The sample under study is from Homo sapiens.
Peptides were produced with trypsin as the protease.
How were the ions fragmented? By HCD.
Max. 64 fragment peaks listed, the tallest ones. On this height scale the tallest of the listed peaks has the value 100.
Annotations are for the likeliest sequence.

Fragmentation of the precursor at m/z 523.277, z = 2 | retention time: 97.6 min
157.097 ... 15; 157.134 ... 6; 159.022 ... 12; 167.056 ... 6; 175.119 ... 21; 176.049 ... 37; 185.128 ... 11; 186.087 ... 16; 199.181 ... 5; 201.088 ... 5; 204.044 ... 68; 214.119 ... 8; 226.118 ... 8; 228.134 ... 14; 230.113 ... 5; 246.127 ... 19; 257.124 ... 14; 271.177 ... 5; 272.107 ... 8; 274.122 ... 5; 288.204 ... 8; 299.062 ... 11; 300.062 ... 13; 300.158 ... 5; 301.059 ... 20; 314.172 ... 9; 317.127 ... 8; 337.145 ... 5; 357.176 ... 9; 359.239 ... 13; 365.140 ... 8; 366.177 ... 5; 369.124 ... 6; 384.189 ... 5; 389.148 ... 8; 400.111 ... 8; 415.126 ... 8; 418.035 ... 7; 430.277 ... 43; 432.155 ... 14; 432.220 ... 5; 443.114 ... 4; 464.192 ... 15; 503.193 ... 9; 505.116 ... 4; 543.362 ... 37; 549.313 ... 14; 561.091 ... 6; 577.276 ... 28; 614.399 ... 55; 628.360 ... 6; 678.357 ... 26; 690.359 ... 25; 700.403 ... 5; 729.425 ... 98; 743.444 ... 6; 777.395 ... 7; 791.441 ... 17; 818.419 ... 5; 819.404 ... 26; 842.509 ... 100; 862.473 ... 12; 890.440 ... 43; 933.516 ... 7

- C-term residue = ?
  Arginine [R].

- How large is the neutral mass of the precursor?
  Computed: 1044.539 Da. Method: (m/z − 1.00728) × 2.

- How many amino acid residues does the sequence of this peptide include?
  9 residues long.

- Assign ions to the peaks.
  y1 175.119, y2 288.204, y3 359.239, y4 430.277, y5 543.362, y6 614.399, y7 729.425, y8 842.509, b1 204.044, b2 317.127, b3 432.155, b4 503.193, y2-NH3 271.177, a1 176.049, AL-CO internal 157.134, AL internal 185.128, LDA internal 300.158

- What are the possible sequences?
  (carb)-C(cam)LDALAALR, 99%